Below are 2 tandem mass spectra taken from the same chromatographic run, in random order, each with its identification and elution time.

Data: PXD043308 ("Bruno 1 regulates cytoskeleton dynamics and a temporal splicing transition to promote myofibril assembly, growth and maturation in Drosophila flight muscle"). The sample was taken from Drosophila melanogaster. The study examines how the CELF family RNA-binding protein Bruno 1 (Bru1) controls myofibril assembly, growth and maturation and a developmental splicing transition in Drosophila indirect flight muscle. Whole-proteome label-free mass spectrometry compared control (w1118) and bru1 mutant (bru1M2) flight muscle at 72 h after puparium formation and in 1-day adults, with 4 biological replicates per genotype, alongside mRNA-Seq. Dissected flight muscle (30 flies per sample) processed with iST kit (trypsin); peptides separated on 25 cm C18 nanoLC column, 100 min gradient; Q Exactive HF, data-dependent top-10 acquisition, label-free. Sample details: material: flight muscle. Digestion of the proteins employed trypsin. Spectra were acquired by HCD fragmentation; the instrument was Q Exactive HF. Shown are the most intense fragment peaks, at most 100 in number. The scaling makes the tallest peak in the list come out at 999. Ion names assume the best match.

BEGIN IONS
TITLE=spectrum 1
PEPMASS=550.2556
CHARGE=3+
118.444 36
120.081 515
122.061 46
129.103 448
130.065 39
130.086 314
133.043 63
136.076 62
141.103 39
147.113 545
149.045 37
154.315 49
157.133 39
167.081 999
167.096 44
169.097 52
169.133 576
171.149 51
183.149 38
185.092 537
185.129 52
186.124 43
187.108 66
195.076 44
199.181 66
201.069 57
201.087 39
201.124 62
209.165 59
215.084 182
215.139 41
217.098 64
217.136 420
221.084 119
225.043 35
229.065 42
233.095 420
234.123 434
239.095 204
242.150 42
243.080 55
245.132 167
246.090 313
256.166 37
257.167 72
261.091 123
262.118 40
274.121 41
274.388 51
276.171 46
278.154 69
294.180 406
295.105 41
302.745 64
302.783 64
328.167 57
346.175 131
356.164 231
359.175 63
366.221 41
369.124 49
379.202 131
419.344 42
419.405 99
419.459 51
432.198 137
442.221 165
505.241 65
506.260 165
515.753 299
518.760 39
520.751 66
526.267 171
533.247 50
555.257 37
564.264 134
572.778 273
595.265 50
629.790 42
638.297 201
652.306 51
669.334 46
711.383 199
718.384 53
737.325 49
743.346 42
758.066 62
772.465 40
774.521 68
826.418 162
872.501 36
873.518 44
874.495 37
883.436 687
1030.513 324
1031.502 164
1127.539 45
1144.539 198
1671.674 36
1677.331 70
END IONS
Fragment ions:
120.081 → imm F
129.103 → y1-H2O
130.086 → y1-NH3
147.113 → y1
233.095 → a2
243.080 → b2-H2O
261.091 → b2
278.154 → y2
346.175 → a3
356.164 → b3-H2O
359.175 → internal-LMN
379.202 → y3
442.221 → y7 2+
505.241 → internal-FGDK[Carbamidomethyl]
515.753 → y8 2+
526.267 → y4
564.264 → y9-NH3 2+
572.778 → y9 2+
629.790 → y10-NH3 2+
638.297 → y10 2+
711.383 → y5
826.418 → y6
883.436 → y7
1030.513 → y8
1127.539 → y9-NH3
1144.539 → y9
Top hit: EMLMNFGDK[Carbamidomethyl]FTMK, 0.90
tR = 59.9 min

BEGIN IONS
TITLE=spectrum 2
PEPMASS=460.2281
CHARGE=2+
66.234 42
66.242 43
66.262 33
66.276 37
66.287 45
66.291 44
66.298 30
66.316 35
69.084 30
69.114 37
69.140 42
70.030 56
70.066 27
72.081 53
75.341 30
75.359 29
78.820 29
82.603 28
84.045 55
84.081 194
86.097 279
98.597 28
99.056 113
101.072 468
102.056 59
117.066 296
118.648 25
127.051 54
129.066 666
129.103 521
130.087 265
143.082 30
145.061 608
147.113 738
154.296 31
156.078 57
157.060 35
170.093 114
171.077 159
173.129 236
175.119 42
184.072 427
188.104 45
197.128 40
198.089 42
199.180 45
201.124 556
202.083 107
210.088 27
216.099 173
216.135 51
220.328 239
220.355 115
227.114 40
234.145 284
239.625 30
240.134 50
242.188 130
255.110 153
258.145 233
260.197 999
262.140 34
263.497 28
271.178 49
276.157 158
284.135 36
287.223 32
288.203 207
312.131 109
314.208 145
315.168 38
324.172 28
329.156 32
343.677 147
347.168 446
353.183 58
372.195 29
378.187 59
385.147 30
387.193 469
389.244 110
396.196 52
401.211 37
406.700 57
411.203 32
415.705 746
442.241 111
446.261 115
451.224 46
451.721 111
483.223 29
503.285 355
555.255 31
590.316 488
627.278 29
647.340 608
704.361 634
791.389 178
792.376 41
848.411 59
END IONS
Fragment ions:
84.045 → imm E-H2O
84.081 → imm K-NH3
86.097 → imm L/I
101.072 → a2
102.056 → imm E
117.066 → internal-GS-CO
127.051 → internal-GS-H2O
129.066 → b2
129.103 → y1-H2O
130.087 → y1-NH3
145.061 → internal-GS
147.113 → y1
184.072 → internal-GSG-H2O
188.104 → a3
198.089 → b3-H2O
202.083 → internal-GSG
216.099 → b3
255.110 → b4-H2O
258.145 → y2-H2O
276.157 → y2
312.131 → b5-H2O
315.168 → y7-H2O 2+
324.172 → y7 2+
343.677 → y8-H2O 2+
387.193 → y9-H2O 2+
389.244 → y3
396.196 → y9 2+
415.705 → y10-H2O 2+
446.261 → y4
451.224 → p-H2O 2+
451.721 → p-NH3 2+
503.285 → y5
590.316 → y6
647.340 → y7
704.361 → y8
791.389 → y9
848.411 → y10
Top hit: AGSGGSGGLEK, 0.99
tR = 19.2 min